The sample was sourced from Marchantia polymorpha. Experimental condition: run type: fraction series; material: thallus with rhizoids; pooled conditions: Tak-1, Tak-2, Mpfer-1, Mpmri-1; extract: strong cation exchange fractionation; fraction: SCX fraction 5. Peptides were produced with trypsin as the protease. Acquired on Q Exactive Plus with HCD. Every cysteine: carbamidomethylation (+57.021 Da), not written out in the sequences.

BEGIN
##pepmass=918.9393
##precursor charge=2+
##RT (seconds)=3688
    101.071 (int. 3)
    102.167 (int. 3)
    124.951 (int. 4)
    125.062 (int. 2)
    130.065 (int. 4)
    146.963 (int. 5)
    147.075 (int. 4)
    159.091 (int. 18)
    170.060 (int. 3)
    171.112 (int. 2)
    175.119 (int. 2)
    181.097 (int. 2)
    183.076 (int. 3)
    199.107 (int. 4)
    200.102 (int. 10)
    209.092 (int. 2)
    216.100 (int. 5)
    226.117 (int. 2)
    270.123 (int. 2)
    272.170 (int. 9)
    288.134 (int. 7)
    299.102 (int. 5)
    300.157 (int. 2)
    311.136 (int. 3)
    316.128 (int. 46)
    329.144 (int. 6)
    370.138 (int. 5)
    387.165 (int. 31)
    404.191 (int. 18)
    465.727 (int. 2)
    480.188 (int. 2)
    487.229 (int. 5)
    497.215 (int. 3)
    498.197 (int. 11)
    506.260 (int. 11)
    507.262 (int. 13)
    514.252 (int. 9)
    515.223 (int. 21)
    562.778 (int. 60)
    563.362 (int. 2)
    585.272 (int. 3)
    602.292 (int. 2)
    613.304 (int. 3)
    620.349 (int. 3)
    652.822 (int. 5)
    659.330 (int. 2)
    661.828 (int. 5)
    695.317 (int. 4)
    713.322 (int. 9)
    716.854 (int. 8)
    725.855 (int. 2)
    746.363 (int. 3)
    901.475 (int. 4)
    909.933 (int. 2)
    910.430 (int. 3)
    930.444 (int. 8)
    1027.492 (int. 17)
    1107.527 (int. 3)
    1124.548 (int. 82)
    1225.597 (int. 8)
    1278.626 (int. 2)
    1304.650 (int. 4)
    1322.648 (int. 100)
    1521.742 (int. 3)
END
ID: WEAQPTPPPSSNCIPR [almost certain, 99%]
PTMs: only the fixed ones
Monoisotopic mass: 1835.8625 Da
Matched intensity: 82%
Observed mass: 1835.864 Da
Order not shown by the fragments: W1-E2, P9-S10, N12-I14
Explained peaks: y12 1322.65; y10 1124.55; y10 2+ 562.78; b2 316.13; b3 387.17; b4 515.22; imm. W 159.09; y9 1027.49; b4-NH3 498.20; internal-AQ 200.10; y2 272.17; b6 713.32; y9 2+ 514.25; y13-H2O 2+ 716.85; y8 930.44; y11 1225.60; a2 288.13; internal-EAQ 329.14; a4 487.23; y12-H2O 2+ 652.82; y12 2+ 661.83; internal-PT 199.11; b6-H2O 695.32; precursor-NH3 2+ 910.43; internal-EAQ-H2O 311.14; b4-H2O 497.22; y11 2+ 613.30; y14 1521.74; imm. Q 101.07; y6 746.36; y10-NH3 1107.53; y8 2+ 465.73; internal-PT-CO 171.11; precursor-H2O 2+ 909.93; y1 175.12; internal-PT-H2O 181.10; internal-QP 226.12; y13 2+ 725.86; y5 659.33